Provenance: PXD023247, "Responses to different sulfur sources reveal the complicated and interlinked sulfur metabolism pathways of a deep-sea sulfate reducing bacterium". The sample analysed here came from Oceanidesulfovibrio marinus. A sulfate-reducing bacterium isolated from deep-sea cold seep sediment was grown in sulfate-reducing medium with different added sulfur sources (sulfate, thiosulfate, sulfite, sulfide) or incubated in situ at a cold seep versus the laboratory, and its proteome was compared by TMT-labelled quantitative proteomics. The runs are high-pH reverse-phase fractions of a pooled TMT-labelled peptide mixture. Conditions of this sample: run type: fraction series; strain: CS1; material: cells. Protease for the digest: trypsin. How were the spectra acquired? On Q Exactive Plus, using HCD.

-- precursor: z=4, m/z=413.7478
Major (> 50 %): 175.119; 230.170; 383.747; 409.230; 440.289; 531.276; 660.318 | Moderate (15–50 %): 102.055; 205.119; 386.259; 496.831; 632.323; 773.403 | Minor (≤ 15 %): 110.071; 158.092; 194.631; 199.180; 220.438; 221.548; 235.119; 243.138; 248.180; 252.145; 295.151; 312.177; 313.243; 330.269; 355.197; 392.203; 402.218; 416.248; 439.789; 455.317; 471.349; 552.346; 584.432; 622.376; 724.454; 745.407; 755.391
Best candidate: (+229.16)-WDELIK(+229.16)PHR
Confidence: 0.99
Formula: C71[13C]8H124N18[15N]2O18
Monoisotopic mass: 1650.9612 Da
Explained intensity: 88%
Cleavages seen: 8 of 8
Protein: Deoxyguanosinetriphosphate triphosphohydrolase (E8L03_12505, A0ABX6NGE6)
Residues: 13-21
Observed mass: 1650.962 Da
Residues whose order the peaks leave open: none
What each peak is: Imm-E = 102.055, Imm-H = 110.071, y1-NH3 = 158.092, y1 = 175.119, y3 2+ = 205.119, intact tag = 230.170, int. PH = 235.119, y2-NH3 = 295.151, y2 = 312.177, y4 2+ = 383.747, y3-NH3 = 392.203, y3 = 409.230, b1 = 416.248, y5 2+ = 440.289, int. K(+229.16)P = 455.317, int. IK(+229.16) = 471.349, y6 2+ = 496.831, b2 = 531.276, y7-H2O 2+ = 552.346, int. LIK(+229.16) = 584.432, b6 2+ = 622.376, a3 = 632.323, b3 = 660.318, a4 = 745.407, b4-H2O = 755.391, b4 = 773.403